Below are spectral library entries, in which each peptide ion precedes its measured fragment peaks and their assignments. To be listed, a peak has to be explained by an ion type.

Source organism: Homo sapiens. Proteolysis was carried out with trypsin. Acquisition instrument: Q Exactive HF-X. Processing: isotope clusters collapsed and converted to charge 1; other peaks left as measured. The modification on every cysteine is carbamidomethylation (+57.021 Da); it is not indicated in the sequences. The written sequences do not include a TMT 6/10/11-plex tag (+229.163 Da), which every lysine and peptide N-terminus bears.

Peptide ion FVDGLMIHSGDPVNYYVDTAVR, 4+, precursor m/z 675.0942
104.053 6 imm M
110.071 49 imm H
120.081 6 imm F
136.076 100 imm Y
158.092 5 y1-NH3
175.119 23 y1
225.098 5 int HS
230.170 23 intact tag
257.161 9 y2-NH3
270.108 7 int GDP
311.171 7 int PVN
377.239 7 b1
397.146 24 int HSGD
446.272 37 y4
561.299 27 y5
591.334 19 b3
648.356 14 b4
660.367 29 y6
733.446 8 a5
761.440 34 b5
823.431 19 y7
892.481 49 b6
986.492 5 y8
1005.564 33 b7
1100.537 6 y9
1142.623 12 b8
1229.657 10 b9
1383.694 12 b11-H2O
1401.704 66 b11
1498.757 7 b12
Certainty: 99%

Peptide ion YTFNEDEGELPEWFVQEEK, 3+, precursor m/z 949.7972
102.055 20 imm E
120.081 18 imm F
159.091 48 imm W
187.071 16 int EG
199.107 20 int PE-CO
227.102 73 int PE
230.170 57 intact tag
245.077 15 int ED
376.275 54 y1
393.233 16 b1
413.181 38 int PEW
494.281 24 b2
505.317 55 y2
560.250 16 int PEWF
634.361 50 y3
641.349 24 b3
744.409 15 y4-H2O
745.392 16 y4-NH3
755.392 25 b4
762.419 64 y4
861.487 60 y5
884.435 34 b5
999.461 53 b6
1008.556 39 y6
1128.503 31 b7
1185.525 27 b8
1194.636 12 y7
1286.573 26 a9
1314.567 100 b9
1420.728 36 y9
1427.651 44 b10
Certainty: 99%

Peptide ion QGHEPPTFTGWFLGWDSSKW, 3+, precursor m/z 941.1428
120.081 12 imm F
159.092 37 imm W
230.170 27 intact tag
244.108 7 int GW
358.228 6 b1
415.250 6 b2
524.314 9 a3
552.309 29 b3
562.355 12 y2
601.298 6 int PPTFTG
649.387 11 y3
653.357 16 a4
681.352 100 b4
736.419 32 y4
778.404 43 b5
851.446 25 y5
958.494 21 b7-H2O
976.504 15 b7
1037.526 14 y6
1094.547 46 y7
1095.578 11 a8
1105.562 10 b8-H2O
1123.573 10 b8
1206.610 23 b9-H2O
1207.630 19 y8
1224.621 8 b9
1263.631 28 b10-H2O
1281.642 46 b10
1354.699 9 y9
1439.727 31 a11
1467.721 13 b11
1614.789 12 b12
Certainty: 99%

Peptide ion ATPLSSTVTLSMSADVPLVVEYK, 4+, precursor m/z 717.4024
183.113 16 int LS-H2O
183.149 27 int PL-CO
201.123 19 int LS
211.144 49 int PL
229.118 15 int VE
230.170 49 intact tag
274.103 26 int SAD
310.212 39 int VPL
376.275 77 y1
402.254 28 b2
499.308 17 b3
539.340 100 y2
612.392 59 b4
668.382 75 y3
699.424 51 b5
767.449 98 y4
786.457 20 b6
866.520 26 y5
869.494 77 b7-H2O
887.506 30 b7
968.561 26 b8-H2O
986.573 25 b8
1069.610 49 b9-H2O
1076.655 65 y7
1087.620 44 b9
1269.721 12 b11-H2O
Certainty: 99%

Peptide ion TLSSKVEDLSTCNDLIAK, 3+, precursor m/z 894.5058
230.170 28 intact tag
331.218 7 b1
376.276 19 y1
444.301 3 b2
447.313 28 y2
560.397 16 y3
673.482 15 y4
788.510 5 y5
902.552 5 y6
975.625 8 b5
1046.699 3 a6
1062.579 6 y7
1074.693 7 b6
1163.636 15 y8
1203.736 12 b7
1250.663 6 y9
1318.763 72 b8
1363.746 9 y10
1431.848 14 b9
1518.879 12 b10
1601.917 4 b11-H2O
1619.927 4 b11
1894.000 4 b13
1991.010 7 b14-H2O
2009.027 44 b14
2122.113 8 b15
2235.195 7 b16
2681.499 100 prec
Certainty: 99%